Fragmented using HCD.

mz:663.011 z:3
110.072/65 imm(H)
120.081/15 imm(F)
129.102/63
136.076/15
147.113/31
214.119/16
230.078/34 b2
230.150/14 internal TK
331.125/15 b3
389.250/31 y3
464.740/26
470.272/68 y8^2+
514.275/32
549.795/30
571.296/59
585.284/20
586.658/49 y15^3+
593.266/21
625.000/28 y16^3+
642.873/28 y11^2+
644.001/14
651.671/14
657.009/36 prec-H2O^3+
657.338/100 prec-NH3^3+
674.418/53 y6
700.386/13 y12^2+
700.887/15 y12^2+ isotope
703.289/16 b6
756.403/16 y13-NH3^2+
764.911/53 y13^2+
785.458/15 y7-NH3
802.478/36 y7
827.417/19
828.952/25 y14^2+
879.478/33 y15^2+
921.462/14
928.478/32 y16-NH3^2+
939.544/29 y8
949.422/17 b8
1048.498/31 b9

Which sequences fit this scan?
#1 NDTKEDVFVHQTAIKKN (0.99)